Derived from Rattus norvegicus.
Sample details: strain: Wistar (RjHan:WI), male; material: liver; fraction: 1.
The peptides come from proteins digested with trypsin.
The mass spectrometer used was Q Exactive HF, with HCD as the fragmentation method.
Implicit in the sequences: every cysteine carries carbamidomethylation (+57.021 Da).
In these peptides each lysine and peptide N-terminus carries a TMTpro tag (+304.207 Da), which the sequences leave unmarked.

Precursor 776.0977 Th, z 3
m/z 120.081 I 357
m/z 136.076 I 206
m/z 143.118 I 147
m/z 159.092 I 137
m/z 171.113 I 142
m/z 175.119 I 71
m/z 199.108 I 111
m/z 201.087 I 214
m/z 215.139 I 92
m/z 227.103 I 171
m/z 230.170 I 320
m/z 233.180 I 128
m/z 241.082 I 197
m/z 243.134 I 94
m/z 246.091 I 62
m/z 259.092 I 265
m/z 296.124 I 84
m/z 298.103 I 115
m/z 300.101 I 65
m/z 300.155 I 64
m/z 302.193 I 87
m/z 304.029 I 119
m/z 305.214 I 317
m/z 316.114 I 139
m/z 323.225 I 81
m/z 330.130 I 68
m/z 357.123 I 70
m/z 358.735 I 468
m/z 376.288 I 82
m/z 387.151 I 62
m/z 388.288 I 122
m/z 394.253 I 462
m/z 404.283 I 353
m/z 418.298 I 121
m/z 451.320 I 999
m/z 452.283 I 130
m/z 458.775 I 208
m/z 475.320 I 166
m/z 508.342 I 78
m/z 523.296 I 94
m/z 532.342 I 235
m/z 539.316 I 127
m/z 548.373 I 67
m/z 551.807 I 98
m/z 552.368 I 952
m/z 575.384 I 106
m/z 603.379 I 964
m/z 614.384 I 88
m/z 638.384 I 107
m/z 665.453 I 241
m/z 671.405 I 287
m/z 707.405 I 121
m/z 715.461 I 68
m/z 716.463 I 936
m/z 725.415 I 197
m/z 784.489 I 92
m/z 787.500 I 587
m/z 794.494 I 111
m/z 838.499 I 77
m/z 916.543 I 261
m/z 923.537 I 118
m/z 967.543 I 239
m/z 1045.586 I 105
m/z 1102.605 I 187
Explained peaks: 451.32 is y1, 552.37 is y2, 665.45 is y3, 794.49 is y4, 923.54 is y5, 404.28 is b1, 475.32 is b2, 532.34 is b3, 603.38 is b4, 716.46 is b5, 787.50 is b6, 916.54 is b7, 1045.59 is b8, 1102.61 is b9, 376.29 is a1, 575.38 is a4, 143.12 is GL-CO internal, 171.11 is GL internal, 201.09 is AE internal, 215.14 is IT internal, 241.08 is EE-H2O internal, 243.13 is LE internal, 246.09 is GMG internal, 259.09 is EE internal, 298.10 is EEG-H2O internal, 300.16 is GLE internal, 316.11 is EEG internal, 330.13 is AEE internal, 387.15 is AEEG internal, 305.21 is intact tag
Candidate sequences:
- VAGALAEEGMGLEEITK - 0.99
Modified residues: only the fixed ones
Calculated mass: 2325.2747 Da
Mass error: -1.5 ppm
Bond coverage: 14 of 16
Measured neutral mass: 2325.271 Da
Stretches of unproven order: M10-L12